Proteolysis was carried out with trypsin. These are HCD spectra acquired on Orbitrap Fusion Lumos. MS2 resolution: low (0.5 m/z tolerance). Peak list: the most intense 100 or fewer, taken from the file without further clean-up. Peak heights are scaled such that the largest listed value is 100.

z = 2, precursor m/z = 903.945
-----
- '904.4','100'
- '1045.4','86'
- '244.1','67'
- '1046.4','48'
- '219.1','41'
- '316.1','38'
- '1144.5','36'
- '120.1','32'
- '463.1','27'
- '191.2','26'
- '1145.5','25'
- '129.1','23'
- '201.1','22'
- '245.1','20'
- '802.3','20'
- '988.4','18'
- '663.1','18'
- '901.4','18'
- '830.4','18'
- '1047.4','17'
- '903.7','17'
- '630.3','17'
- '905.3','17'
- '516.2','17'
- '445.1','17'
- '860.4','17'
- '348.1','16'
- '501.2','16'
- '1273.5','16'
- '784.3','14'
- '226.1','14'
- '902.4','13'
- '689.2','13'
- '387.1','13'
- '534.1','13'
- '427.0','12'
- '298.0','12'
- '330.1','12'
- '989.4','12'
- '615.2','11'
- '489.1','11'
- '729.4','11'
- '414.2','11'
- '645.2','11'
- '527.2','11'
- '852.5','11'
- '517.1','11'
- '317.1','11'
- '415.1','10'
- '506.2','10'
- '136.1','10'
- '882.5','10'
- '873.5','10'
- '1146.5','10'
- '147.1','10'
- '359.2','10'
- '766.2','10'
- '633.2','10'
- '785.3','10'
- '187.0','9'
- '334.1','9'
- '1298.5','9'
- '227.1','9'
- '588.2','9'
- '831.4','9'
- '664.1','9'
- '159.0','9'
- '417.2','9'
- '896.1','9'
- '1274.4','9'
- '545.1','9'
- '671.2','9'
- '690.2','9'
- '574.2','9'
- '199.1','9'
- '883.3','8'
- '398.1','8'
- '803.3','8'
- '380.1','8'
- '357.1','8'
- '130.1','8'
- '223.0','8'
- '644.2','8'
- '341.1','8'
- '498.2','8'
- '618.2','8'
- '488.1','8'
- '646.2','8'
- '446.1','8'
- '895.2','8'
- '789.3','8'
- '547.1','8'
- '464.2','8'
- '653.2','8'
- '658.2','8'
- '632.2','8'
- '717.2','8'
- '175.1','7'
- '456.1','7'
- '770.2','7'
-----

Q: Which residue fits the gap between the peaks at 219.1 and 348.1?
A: The match is glutamate (E): gap 129.0, residue mass 129.0.

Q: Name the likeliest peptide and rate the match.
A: FAEDAEVGSATVESGIPK
Confidence: confident
Alternatives: none close

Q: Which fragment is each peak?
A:
ion	m/z
y1	147.1
a2	191.2
b2-H2O	201.1
b2	219.1
y2-H2O	226.1
y2	244.1
b3-H2O	330.1
b3	348.1
y3	357.1
y4	414.2
b4-H2O	445.1
b4	463.1
b4 isotope	464.2
y5	501.2
a5	506.2
b5-H2O	516.2
b5	534.1
y6	630.3
b6-H2O	645.2
b6	663.1
b6 isotope	664.1
y7	729.4
y8	830.4
y8 isotope	831.4
y9	901.4
y10	988.4
y10 isotope	989.4
y11	1045.4
y11 isotope	1046.4
y12	1144.5
y12 isotope	1145.5
y13	1273.5
y13 isotope	1274.4